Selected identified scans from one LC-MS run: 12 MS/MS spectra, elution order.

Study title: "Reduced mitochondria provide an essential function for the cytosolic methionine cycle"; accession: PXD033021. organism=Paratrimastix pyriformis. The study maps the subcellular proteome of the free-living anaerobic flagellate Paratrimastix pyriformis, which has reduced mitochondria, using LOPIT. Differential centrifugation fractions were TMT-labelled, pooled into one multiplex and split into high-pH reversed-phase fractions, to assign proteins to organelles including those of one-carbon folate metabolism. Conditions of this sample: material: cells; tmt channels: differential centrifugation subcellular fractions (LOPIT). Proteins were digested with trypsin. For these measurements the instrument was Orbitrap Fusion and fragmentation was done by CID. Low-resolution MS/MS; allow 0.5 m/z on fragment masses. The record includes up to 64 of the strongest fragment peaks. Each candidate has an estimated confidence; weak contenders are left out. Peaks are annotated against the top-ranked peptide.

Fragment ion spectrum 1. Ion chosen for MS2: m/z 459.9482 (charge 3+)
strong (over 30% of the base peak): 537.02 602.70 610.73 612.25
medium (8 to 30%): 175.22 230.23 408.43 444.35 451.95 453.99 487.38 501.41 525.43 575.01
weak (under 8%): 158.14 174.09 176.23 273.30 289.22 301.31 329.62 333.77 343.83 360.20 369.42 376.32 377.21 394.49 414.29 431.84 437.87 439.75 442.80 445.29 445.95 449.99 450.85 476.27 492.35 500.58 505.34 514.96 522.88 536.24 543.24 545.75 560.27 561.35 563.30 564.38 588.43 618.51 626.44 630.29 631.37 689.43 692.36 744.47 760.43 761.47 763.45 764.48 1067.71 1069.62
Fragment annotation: 175.22 y1+ +R, 563.30 y5+, 692.36 y6+ +E, 525.43 y7++ +K[TMT6plex], 343.83 b2++ +[TMT6plex]-VK[TMT6plex], 408.43 b3++ +E, 451.95 b4++ +S, 501.41 b5++ +V, 537.02 b6++ +A, 602.70 b7++ +M, 158.14 y1-NH3+, 289.22 y2-NH3+, 360.20 y3-NH3+, 301.31 a1+, 453.99 precursor-H2O+++, 564.38 y5+ iso1
Ranking:
* [TMT6plex]-VK[TMT6plex]ESVAMR - confident, 99%

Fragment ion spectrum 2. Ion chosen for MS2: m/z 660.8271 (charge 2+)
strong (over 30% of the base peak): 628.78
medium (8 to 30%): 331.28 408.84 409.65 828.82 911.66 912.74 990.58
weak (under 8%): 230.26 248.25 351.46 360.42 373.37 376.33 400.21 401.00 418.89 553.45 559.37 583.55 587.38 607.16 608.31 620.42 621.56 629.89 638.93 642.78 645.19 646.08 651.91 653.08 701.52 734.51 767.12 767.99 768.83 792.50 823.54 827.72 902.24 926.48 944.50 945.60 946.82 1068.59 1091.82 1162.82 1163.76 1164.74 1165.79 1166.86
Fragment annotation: 331.28 y3+ +GVR, 990.58 b6+, 926.48 y8-H2O+, 651.91 precursor-H2O++
Ranking:
* [TMT6plex]-M[Oxidation]YTAYDGVR - probable, 90%

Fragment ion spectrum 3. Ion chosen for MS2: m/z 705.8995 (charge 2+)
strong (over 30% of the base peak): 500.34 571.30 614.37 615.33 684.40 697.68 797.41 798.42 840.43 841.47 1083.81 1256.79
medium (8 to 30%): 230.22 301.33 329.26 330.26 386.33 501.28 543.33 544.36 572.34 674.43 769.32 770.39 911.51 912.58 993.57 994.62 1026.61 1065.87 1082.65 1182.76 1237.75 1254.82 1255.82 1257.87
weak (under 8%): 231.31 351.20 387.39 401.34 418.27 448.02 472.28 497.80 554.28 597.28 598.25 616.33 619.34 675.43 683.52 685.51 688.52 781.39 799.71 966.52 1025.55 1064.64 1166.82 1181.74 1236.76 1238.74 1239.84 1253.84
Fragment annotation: 418.27 y4+, 614.37 y6+ +PV, 840.43 y8+ +PE, 911.51 y9+ +A, 1025.55 y10+ +N, 1082.65 y11+ +G, 329.26 b1+ +[TMT6plex]-V, 386.33 b2+ +G, 500.34 b3+ +N, 571.30 b4+ +A, 797.41 b6+ +PE, 993.57 b8+ +PV, 1064.64 b9+ +A, 1236.76 b11+ +TA, 401.34 y4-NH3+, 597.28 y6-NH3+, 554.28 b4-NH3+, 301.33 a1+, 472.28 a3+, 543.33 a4+, 387.39 b2+ iso1
Ranking:
* [TMT6plex]-VGNAPEPVATAR - confident, 99%

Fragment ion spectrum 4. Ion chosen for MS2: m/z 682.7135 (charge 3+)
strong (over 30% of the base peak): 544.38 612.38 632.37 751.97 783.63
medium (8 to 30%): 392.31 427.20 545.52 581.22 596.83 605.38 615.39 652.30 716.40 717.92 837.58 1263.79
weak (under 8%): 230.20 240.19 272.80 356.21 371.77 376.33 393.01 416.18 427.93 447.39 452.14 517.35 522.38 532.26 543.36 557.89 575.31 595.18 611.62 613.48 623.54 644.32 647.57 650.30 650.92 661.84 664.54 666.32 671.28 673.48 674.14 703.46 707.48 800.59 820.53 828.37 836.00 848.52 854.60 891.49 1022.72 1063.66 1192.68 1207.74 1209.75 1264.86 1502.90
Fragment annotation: 376.33 y1+ +K[TMT6plex], 447.39 y2+ +A, 544.38 y3+ +P, 272.80 y3++, 615.39 y4+ +A, 783.63 y6+ +PA, 392.31 y6++, 854.60 y7+ +A, 427.93 y7++, 1209.75 y10+ +PEE, 605.38 y10++, 717.92 y12++ +PQ, 612.38 b4+, 1063.66 b8+, 532.26 b8++, 1192.68 b9+ +E, 596.83 b9++, 1263.79 b10+ +A, 632.37 b10++, 716.40 b12++ +PA, 1502.90 b13+ +A, 751.97 b13++, 836.00 b15++ +PA, 820.53 b6-NH3+, 707.48 b12-H2O++, 837.58 b6+ or y7-NH3+, 545.52 y3+ iso1, 613.48 b4+ iso1, 1264.86 b10+ iso1
Ranking:
* [TMT6plex]-GEPVPQPEEAPAAPAK[TMT6plex] - confident, 99%

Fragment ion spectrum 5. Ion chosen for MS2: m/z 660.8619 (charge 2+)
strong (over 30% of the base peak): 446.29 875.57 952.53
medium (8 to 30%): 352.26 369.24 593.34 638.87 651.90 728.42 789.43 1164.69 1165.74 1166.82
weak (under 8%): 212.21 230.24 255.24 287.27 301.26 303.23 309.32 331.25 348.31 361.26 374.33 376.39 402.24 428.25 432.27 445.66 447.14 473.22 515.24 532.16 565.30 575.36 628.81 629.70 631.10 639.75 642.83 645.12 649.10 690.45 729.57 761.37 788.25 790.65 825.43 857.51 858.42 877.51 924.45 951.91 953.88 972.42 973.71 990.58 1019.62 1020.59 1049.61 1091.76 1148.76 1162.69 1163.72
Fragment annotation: 369.24 y3+ +PPR, 728.42 y6+ +PVY, 875.57 y7+ +F, 990.58 y8+ +D, 331.25 b1+ +[TMT6plex]-T, 446.29 b2+ +D, 593.34 b3+ +F, 690.45 b4+ +P, 789.43 b5+ +V, 952.53 b6+ +Y, 1049.61 b7+ +P, 255.24 y2-NH3+, 352.26 y3-NH3+, 428.25 b2-H2O+, 565.30 a3+, 761.37 a5+, 924.45 a6+, 651.90 precursor-H2O++, 447.14 b2+ iso1, 729.57 y6+ iso1
Ranking:
* [TMT6plex]-TDFPVYPPR - confident, 99%

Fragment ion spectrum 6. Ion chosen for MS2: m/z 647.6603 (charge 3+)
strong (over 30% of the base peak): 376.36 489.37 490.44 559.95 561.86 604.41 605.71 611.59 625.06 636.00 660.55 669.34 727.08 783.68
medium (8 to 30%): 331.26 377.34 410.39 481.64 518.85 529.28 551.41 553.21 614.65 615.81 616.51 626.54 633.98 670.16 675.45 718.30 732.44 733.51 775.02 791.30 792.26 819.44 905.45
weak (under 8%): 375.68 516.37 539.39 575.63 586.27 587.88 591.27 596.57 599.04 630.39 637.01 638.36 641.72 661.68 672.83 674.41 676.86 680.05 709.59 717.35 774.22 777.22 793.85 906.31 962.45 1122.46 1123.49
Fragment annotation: 376.36 y1+ +K[TMT6plex], 489.37 y2+ +L, 604.41 y3+ +D, 675.45 y4+ +A, 732.44 y5+ +G, 819.44 y6+ +S, 410.39 y6++, 518.85 y8++ +GC[Carbamidomethyl], 529.28 b3+ +[TMT6plex]-VAE, 791.30 b5+ +MM, 905.45 b6+ +N, 962.45 b7+ +G, 1122.46 b8+ +C[Carbamidomethyl], 561.86 b8++, 605.71 b9++ +S, 633.98 b10++ +G, 669.34 b11++ +A, 727.08 b12++ +D, 783.68 b13++ +L, 625.06 b10-H2O++, 660.55 b11-H2O++ or b4+, 718.30 b12-H2O++ or b12-NH3++, 377.34 y1+ iso1, 733.51 y5+ iso1
Ranking:
* [TMT6plex]-VAEMMNGC[Carbamidomethyl]SGADLK[TMT6plex] - confident, 99%

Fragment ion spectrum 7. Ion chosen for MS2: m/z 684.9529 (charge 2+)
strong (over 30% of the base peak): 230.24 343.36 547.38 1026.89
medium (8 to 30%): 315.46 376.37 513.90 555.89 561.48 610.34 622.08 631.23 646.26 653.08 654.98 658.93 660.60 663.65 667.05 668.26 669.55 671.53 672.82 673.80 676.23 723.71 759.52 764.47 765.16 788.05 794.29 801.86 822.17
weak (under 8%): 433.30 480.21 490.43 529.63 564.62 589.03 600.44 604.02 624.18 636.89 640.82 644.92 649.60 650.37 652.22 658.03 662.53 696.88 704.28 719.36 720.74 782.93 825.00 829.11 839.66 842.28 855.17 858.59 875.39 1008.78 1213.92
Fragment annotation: 376.37 y1+ +K[TMT6plex], 490.43 y2+ +N, 547.38 y3+ +G, 646.26 y4+ +V, 759.52 y5+ +L, 858.59 y6+ +V, 1026.89 y8+ +PA, 513.90 y8++, 343.36 b1+ +[TMT6plex]-L, 610.34 b4+ +PAV, 723.71 b5+ +L, 676.23 precursor-H2O++
Ranking:
* [TMT6plex]-LPAVLVGNK[TMT6plex] - confident, 99%

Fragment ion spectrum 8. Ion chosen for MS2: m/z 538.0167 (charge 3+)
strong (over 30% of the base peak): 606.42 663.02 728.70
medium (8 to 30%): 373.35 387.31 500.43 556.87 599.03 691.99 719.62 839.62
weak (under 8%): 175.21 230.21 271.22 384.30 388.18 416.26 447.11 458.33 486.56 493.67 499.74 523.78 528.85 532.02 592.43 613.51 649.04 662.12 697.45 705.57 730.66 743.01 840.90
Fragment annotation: 175.21 y1+ +R, 500.43 y4+ +VLL, 613.51 y5+ +L, 839.62 y7+ +PE, 599.03 y8++ +K[TMT6plex], 416.26 b1+ +[TMT6plex]-W, 387.31 b2++ +K[TMT6plex], 556.87 b5++ +PEL, 606.42 b6++ +V, 663.02 b7++ +L, 719.62 b8++ +L
Ranking:
* [TMT6plex]-WK[TMT6plex]PELVLLR - confident, 99%

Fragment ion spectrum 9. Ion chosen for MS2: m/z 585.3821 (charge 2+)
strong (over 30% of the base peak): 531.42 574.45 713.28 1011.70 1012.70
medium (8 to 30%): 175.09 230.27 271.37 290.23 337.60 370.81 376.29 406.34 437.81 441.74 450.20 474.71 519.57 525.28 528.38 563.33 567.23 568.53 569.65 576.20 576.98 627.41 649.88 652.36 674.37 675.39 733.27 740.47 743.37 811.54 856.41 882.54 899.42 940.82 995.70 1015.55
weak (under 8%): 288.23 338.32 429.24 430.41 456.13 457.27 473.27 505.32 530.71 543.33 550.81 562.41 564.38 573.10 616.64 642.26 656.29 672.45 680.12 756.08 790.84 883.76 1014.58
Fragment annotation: 175.09 y1+ +R, 288.23 y2+ +L, 543.33 y5+ +LAA, 713.28 y7+ +AV, 457.27 b3+ +[TMT6plex]-GGL, 528.38 b4+ +A, 627.41 b5+ +V, 740.47 b6+ +L, 811.54 b7+ +A, 882.54 b8+ +A, 995.70 b9+ +L, 429.24 a3+
Ranking:
* [TMT6plex]-GGLAVLAALR - confident, 99%

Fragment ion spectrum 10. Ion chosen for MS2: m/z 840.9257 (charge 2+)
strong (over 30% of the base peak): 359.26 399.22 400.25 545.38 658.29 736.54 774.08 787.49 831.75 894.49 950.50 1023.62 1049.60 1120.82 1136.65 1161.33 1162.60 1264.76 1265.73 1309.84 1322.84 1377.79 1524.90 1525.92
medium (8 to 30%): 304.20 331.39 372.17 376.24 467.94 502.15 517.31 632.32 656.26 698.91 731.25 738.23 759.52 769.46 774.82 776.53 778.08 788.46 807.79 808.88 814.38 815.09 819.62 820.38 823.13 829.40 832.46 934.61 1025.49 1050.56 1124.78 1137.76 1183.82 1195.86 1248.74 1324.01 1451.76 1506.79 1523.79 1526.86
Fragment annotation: 304.20 y2+ +ER, 632.32 y5+ +AQE, 894.49 y7+ +YV, 1023.62 y8+ +E, 1136.65 y9+ +L, 1322.84 y10+ +W, 359.26 b1+ +[TMT6plex]-E, 545.38 b2+ +W, 787.49 b4+ +LE, 950.50 b5+ +Y, 1049.60 b6+ +V, 1248.74 b8+ +AQ, 1377.79 b9+ +E, 1506.79 b10+ +E, 769.46 b4-H2O+, 331.39 a1+, 517.31 a2+, 759.52 a4+, 831.75 precursor-H2O++, 788.46 b4+ iso1, 1050.56 b6+ iso1, 1137.76 y9+ iso1, 1324.01 y10+ iso1
Ranking:
* [TMT6plex]-EWLEYVAQEER - confident, 99%

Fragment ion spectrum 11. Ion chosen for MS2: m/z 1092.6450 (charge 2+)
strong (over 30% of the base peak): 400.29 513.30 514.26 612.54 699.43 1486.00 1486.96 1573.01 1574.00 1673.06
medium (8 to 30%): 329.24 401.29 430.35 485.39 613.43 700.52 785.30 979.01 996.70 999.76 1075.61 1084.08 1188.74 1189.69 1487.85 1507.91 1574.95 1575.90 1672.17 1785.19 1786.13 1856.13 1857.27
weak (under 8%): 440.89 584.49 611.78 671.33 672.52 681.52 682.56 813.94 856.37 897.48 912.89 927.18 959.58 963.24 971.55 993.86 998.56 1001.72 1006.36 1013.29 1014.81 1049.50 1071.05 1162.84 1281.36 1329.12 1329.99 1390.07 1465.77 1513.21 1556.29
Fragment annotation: 430.35 y4+, 672.52 y6+ +LE, 785.30 y7+ +L, 856.37 y8+ +A, 1014.81 y10+ +AS, 1188.74 y12+ +SS, 1486.00 y15+ +PTV, 1573.01 y16+ +S, 1672.17 y17+ +V, 1785.19 y18+ +L, 1856.13 y19+ +A, 329.24 b1+ +[TMT6plex]-V, 400.29 b2+ +A, 513.30 b3+ +L, 612.54 b4+ +V, 699.43 b5+ +S, 897.48 b7+ +PT, 996.70 b8+ +V, 1513.21 b14+, 681.52 b5-H2O+, 682.56 b5-NH3+, 485.39 a3+, 584.49 a4+, 401.29 b2+ iso1, 514.26 b3+ iso1, 613.43 b4+ iso1, 700.52 b5+ iso1, 1189.69 y12+ iso1
Ranking:
* [TMT6plex]-VALVSPTVSSASALLEALAR - confident, 99%

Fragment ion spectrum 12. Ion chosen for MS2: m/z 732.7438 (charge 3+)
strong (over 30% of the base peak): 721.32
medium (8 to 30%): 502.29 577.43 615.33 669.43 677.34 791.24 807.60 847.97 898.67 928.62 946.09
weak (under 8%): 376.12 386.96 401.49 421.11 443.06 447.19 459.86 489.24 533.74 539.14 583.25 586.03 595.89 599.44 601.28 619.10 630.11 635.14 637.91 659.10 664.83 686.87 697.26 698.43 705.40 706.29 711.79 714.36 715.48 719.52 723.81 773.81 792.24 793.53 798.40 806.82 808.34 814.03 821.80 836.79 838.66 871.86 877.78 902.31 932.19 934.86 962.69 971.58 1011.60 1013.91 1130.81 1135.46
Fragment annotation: 401.49 y3+ +LIR, 502.29 y4+ +T, 615.33 y5+ +I, 928.62 y8+ +SLL, 1130.81 y10+ +SD, 719.52 b5+, 791.24 b13++, 847.97 b14++ +I, 898.67 b15++ +T, 669.43 b11-H2O++, 946.09 b16-H2O++, 577.43 b3+ or b9++
Ranking:
* [TMT6plex]-IFSAASEMSDSLLITLIR - probable, 90%